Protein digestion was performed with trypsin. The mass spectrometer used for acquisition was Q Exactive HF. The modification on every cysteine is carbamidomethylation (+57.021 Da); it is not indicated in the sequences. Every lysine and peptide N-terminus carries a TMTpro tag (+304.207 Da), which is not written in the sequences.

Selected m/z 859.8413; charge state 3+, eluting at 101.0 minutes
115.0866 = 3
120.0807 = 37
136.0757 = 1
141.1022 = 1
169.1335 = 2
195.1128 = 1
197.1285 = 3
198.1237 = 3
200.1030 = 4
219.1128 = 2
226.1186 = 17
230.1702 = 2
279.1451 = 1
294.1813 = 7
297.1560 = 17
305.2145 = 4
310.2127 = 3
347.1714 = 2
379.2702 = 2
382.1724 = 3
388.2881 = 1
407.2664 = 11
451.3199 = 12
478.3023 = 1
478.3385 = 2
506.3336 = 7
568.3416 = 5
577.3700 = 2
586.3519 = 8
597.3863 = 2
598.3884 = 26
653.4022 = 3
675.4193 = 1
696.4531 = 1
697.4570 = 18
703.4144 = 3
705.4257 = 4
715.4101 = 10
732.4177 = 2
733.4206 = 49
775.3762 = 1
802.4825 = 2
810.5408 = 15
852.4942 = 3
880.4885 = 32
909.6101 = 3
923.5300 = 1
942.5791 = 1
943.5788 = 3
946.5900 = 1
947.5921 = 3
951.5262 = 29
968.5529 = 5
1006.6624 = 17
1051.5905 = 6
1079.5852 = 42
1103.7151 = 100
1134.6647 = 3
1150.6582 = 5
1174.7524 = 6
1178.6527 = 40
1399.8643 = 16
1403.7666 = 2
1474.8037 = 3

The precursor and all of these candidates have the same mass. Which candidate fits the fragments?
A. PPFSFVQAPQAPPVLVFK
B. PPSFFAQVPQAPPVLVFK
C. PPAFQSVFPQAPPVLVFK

The answer is B. Matched b and y ion counts: 14 for A, 17 for B and 12 for C.

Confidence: secure
Peak assignments:
451.32  y1
598.39  y2
697.46  y3
810.54  y4
909.61  y5
1006.66  y6
1103.72  y7
1174.75  y8
1399.86  y10
586.35  b3
733.42  b4
880.49  b5
951.53  b6
1079.59  b7
1178.65  b8
1403.77  b10
1474.80  b11
568.34  b3-H2O
715.41  b4-H2O
705.43  a4
852.49  a5
923.53  a6
1051.59  a7
1150.66  a8
169.13  int VP-CO
195.11  int PP
197.13  int VP
198.12  int PQ-CO
200.10  int AQ
219.11  int FA
226.12  int PQ
294.18  int PPV
297.16  int PQA
310.21  int PVL
347.17  int FAQ
407.27  int PPVL
506.33  int PPVLV
653.40  int PPVLVF
120.08  imm F
305.21  whole tag